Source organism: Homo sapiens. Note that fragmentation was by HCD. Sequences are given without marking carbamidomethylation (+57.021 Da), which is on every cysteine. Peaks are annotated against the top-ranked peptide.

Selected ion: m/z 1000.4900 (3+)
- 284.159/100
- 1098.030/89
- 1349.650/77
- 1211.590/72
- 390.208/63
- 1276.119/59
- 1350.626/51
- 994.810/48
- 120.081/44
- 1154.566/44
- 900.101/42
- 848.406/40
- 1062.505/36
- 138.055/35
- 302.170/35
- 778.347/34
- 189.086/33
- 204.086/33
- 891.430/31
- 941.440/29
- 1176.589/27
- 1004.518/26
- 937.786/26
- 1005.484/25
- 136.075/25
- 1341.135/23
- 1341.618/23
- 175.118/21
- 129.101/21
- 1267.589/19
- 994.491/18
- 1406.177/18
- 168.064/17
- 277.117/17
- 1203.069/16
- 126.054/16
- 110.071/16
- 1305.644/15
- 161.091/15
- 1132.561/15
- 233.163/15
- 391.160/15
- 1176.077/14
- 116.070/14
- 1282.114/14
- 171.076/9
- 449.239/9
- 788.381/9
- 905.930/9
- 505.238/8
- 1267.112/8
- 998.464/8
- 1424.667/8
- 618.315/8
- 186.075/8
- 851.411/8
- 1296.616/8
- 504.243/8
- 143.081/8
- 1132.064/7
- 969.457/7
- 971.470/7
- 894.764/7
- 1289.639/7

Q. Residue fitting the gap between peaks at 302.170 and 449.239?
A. For a gap of 147.069, the match is phenylalanine (F), with residue mass 147.068.

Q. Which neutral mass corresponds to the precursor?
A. 2998.448 Da, i.e. (m/z − 1.00728) × 3.

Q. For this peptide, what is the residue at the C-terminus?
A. R, arginine.

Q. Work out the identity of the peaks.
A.
| m/z | ion |
|---|---|
| 175.118 | y_1 |
| 390.208 | y_3 |
| 505.238 | y_4 |
| 618.315 | y_5 |
| 778.347 | y_6 |
| 891.430 | y_7 |
| 1004.518 | y_8 |
| 1296.616 | y_10 |
| 1424.667 | y_11 |
| 848.406 | y_13^2 |
| 905.930 | y_14^2 |
| 941.440 | y_15^2 |
| 1005.484 | y_16^2 |
| 1062.505 | y_17^2 |
| 1098.030 | y_18^2 |
| 1154.566 | y_19^2 |
| 1211.590 | y_20^2 |
| 1276.119 | y_21^2 |
| 1349.650 | y_22^2 |
| 900.101 | y_22^3 |
| 1406.177 | y_23^2 |
| 937.786 | y_23^3 |
| 971.470 | y_24^3 |
| 189.086 | b_2 |
| 302.170 | b_3 |
| 449.239 | b_4 |
| 788.381 | b_14^2 |
| 998.464 | b_17^2 |
| 1305.644 | b_22^2 |
| 1203.069 | y_20-NH3^2 |
| 1267.112 | y_21-H2O^2 |
| 1267.589 | y_21-NH3^2 |
| 1341.135 | y_22-NH3^2 |
| 171.076 | b_2-H2O |
| 284.159 | b_3-H2O |
| 161.091 | a_2 |
| 994.491 | precursor-H2O^3 |
| 994.810 | precursor-NH3^3 |
| 277.117 | int(FE) |
| 391.160 | int(FEN) |
| 504.243 | int(IFEN) |
| 120.081 | immonium F |
| 136.075 | immonium Y |

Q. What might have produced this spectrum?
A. STIFENLANKADRDQYELLCLDNTR 0.99